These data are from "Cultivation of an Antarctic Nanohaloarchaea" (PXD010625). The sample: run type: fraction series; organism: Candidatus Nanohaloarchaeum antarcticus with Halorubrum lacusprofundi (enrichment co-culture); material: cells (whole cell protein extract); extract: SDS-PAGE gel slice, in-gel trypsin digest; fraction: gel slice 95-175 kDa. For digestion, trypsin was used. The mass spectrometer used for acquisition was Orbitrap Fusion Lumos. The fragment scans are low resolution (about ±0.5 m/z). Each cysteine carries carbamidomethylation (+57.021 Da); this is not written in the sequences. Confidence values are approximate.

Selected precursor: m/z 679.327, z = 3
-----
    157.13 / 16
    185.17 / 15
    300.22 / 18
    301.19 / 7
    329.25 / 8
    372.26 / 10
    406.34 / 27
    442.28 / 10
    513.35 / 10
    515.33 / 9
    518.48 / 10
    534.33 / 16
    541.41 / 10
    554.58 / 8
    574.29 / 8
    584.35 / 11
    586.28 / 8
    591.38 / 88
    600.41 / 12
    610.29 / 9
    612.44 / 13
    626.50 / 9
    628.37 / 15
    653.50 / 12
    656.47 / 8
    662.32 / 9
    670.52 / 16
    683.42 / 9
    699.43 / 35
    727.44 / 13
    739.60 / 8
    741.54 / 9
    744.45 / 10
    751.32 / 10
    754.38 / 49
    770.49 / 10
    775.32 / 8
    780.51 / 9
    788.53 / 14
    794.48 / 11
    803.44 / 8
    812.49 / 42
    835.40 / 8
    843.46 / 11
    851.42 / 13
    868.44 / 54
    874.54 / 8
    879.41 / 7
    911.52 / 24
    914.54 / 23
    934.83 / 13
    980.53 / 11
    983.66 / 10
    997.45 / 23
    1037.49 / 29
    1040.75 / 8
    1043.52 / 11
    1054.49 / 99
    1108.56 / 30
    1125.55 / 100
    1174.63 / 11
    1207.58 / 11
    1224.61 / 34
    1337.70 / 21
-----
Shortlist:
#1 ALDADGGVLVAGENYGQGSSR (0.99)
Modified residues: none
Elemental formula: C84H134N26O33
Calculated monoisotopic mass: 2034.9607 Da
Bonds covered: 13 of 20
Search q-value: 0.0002
Neutral mass: 2034.959 Da
Stretches of unproven order: A1-L2, A4-G7, G18-R21
Assigned peaks: 157.13 [y1-H2O or a2], 185.17 [b2], 300.22 [b3], 406.34 [y4], 515.33 [a6], 534.33 [y5], 574.29 [y6-NH3], 591.38 [y6], 600.41 [b7], 699.43 [b8], 754.38 [y7], 794.48 [b9-H2O], 812.49 [b9], 835.40 [b18-H2O^2], 851.42 [y8-NH3], 868.44 [y8], 911.52 [b10], 997.45 [y9], 1037.49 [y10-NH3], 1054.49 [y10], 1108.56 [y11-NH3], 1125.55 [y11], 1207.58 [y12-NH3], 1224.61 [y12], 1337.70 [y13]